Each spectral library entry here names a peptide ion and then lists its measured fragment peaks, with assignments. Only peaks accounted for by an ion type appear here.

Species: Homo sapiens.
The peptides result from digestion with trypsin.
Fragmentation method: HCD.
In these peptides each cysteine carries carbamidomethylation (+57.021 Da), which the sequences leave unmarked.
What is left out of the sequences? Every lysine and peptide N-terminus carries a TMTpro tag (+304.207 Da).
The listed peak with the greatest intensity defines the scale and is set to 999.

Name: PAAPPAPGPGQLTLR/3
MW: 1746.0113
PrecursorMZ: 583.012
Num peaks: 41
141.102 28 int(AP-CO)
155.081 95 int(PG)
167.118 17 int(PP-CO)
169.097 25 int(AP)
175.119 59 y1
195.113 70 int(PP)
266.150 115 int(APP)
283.140 39 int(PGQ)
288.203 15 y2
305.215 50 tag ion
309.155 14 int(PGPG)
340.162 10 int(GPGQ)
374.273 13 a1
384.224 11 y7-NH3²⁺
389.251 34 y3
392.737 122 y7²⁺
420.224 11 int(PPAPG)
421.249 28 y8²⁺
437.215 17 int(PGPGQ)
445.311 69 a2
469.774 145 y9²⁺
473.306 340 b2
502.334 55 y4
516.347 120 a3
544.342 999 b3
550.299 14 int(PGPGQL)
602.345 52 y12²⁺
630.392 34 y5
641.395 26 b4
687.414 128 y6
767.440 12 y7-NH3
781.491 28 a6
784.466 164 y7
809.485 51 b6
824.460 21 y8-NH3
841.487 245 y8
920.529 11 y9-H2O
921.515 40 y9-NH3
938.540 438 y9
1009.571 64 y10
1106.630 138 y11
Confidence in the match: 0.99

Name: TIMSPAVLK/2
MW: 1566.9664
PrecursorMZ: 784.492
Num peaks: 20
169.097 66 int(PA)
268.165 56 int(PAV)
305.216 359 tag ion
378.268 66 a1
406.264 435 b1
451.321 999 y1
501.336 61 b2-H2O
519.348 288 b2
564.405 257 y2
622.392 71 a3
650.388 348 b3
663.473 135 y3
719.409 66 b4-H2O
737.420 370 b4
831.563 428 y5
905.510 245 b6
918.592 189 y6
1004.577 212 b7
1049.636 120 y7
1117.658 107 b8
Confidence in the match: 0.99

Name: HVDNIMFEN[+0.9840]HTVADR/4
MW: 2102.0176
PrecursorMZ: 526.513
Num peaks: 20
110.071 999 Imm-H
120.081 371 Imm-F
175.119 655 y1
221.641 273 b1²⁺
230.077 177 int(DN)
305.215 332 tag ion
328.689 574 b3²⁺
340.677 161 y6-H2O²⁺
361.183 91 y3
377.199 233 b4-NH3²⁺
385.711 660 b4²⁺
414.279 187 a1
442.276 789 b1
460.251 151 y4
561.298 471 y5
680.346 102 y6-H2O
698.355 352 y6
770.417 162 b4
813.384 175 y7
942.427 91 y8
Confidence in the match: 0.99